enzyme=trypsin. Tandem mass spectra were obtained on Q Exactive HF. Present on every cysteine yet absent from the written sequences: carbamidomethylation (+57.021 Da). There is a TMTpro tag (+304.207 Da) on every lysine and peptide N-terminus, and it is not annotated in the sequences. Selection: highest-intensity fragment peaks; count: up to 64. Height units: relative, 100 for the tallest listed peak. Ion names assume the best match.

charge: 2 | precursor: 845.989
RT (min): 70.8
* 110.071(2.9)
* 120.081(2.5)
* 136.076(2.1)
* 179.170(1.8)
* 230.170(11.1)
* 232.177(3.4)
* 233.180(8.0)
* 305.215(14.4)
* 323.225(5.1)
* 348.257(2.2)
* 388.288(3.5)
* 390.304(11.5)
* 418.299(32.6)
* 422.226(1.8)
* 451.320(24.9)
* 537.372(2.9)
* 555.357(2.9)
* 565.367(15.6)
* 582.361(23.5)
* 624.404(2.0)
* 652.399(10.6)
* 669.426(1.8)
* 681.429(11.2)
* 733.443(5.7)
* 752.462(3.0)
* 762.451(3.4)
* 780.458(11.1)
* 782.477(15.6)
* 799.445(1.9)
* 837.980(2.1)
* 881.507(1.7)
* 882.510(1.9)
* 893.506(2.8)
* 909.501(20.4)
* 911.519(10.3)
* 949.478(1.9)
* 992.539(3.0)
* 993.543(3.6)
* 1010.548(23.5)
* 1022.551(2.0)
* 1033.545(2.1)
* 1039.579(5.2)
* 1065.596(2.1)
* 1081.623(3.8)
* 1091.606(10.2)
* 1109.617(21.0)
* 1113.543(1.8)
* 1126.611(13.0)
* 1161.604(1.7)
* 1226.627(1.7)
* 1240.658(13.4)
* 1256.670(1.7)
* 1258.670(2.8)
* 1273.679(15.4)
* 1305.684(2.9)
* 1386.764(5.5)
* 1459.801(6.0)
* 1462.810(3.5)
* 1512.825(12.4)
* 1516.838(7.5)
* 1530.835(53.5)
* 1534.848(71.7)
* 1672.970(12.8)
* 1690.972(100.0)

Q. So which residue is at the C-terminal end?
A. K, lysine.

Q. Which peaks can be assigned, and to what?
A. 120.081 [imm F], 305.215 [tag ion], 390.304 [a1], 418.299 [b1], 451.320 [y1], 537.372 [a2], 565.367 [b2], 582.361 [y2], 624.404 [a3], 652.399 [b3], 681.429 [y3], 752.462 [a4], 762.451 [b4-H2O], 780.458 [b4], 782.477 [y4], 881.507 [a5], 882.510 [a5 isotope], 893.506 [y5-H2O], 909.501 [b5], 911.519 [y5], 992.539 [b6-H2O], 993.543 [b6-H2O isotope], 1010.548 [b6], 1022.551 [y6-NH3], 1039.579 [y6], 1081.623 [a7], 1091.606 [b7-H2O], 1109.617 [b7], 1126.611 [y7], 1240.658 [b8], 1273.679 [y8], 1690.972 [p]

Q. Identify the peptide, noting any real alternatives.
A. LFSQETVMK (confidence 0.99)

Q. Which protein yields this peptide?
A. Adipocyte plasma membrane-associated protein (Apmap, Q7TP48), residues 308 to 316 (not unique: other genes encoding it, 1).

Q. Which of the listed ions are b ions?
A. b1, b2, b3, b4, b5, b6, b7 and b8.

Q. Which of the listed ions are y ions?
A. y1, y2, y3, y4, y5, y6, y7 and y8.

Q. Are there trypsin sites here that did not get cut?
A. No missed cleavages.